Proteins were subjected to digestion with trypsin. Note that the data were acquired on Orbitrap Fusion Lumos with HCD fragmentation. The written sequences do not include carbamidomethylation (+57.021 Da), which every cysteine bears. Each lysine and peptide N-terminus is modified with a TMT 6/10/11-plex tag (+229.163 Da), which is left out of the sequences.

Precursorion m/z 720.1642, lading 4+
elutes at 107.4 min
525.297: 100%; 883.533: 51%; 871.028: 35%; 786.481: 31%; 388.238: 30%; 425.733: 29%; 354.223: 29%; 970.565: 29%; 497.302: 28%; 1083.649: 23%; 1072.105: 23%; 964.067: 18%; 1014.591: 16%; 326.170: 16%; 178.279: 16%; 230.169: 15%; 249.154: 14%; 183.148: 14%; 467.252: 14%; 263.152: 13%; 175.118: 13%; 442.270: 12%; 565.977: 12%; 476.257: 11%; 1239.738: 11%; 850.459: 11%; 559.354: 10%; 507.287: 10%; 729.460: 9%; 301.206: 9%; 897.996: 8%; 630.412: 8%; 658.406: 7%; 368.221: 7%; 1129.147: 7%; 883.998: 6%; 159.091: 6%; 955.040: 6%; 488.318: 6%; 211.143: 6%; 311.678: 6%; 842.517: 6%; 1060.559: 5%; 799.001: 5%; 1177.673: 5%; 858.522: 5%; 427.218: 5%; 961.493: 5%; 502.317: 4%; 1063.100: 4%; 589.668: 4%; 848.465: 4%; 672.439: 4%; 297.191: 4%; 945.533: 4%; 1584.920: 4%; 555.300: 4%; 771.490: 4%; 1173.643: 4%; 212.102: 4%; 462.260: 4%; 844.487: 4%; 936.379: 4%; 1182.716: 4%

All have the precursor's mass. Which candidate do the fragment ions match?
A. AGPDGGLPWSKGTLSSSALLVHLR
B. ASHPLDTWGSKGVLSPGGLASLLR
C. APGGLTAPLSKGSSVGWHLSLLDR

Option B. Totals of matched b and y ions: 3 for A, 30 for B and 3 for C.

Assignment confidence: secure, 99%
Identified fragments:
159.09  imm W
175.12  y1
183.15  int. PL-CO
211.14  int. PL
212.10  int. PGG
230.17  whole tag
263.15  b3++
301.21  b1
311.68  b4++
326.17  int. PLD
368.22  b5++
388.24  b2
425.73  b6++
427.22  int. PLDT
442.27  y9++
467.25  b7-H2O++
476.26  b7++
488.32  y4
497.30  a3
502.32  int. GSK
507.29  b3-H2O
525.30  b3
559.35  y5
565.98  b12+++
672.44  y6
729.46  y7
786.48  y8
799.00  y14++
842.52  y15++
848.47  b12++
850.46  b6
871.03  y16++
883.53  y9
898.00  b13++
945.53  b14-H2O++
964.07  y17++
970.57  y10
1014.59  y18++
1063.10  y19-H2O++
1072.11  y19++
1083.65  y11
1182.72  y12
1239.74  y13